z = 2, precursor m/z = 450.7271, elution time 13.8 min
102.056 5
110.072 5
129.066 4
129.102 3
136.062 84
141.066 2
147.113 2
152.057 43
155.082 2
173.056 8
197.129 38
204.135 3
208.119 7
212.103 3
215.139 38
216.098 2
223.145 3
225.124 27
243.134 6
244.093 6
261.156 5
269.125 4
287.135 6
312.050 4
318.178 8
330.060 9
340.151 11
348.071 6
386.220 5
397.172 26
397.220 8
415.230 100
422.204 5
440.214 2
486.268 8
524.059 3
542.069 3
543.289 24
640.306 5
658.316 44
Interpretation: ELDGAPGGGK [99%]
Modifications: none
Molecular formula: C37H61N11O15
Explained intensity: 60%
Source protein: Protein RCC2 (RCC2, Q9P258)
Protein's organism: Homo sapiens
Labelled peaks:
mz,ion
415.23,y(5)
658.32,y(8)
215.14,a(2)
225.12,b(2)-H2O
397.17,b(4)-H2O
543.29,y(7)
340.15,b(3)-H2O
173.06,internal DG
318.18,y(4)
486.27,y(6)
208.12,y(5)++
243.13,b(2)
244.09,internal DGA
102.06,a(1)
261.16,y(3)
269.13,internal PGGG
129.07,internal GA
204.14,y(2)
129.10,y(1)-H2O
212.10,internal PGG
147.11,y(1)
155.08,internal PG

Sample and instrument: The analysed material came from Homo sapiens. The sample: strain: SH-SY5Y; material: cells; genotype: tetracycline-inducible TrkA expression, induced; treatment: NGF with and without cycloheximide, unstimulated control (SILAC mix); method: Q Exactive, triple SILAC labelling; extract: phosphopeptides, SCX fractionation and TiO2 enrichment; silac time points: 0 min, 120 min, 120 min with cycloheximide; fraction: SCX S09_S10_S11. Frag. method: HCD.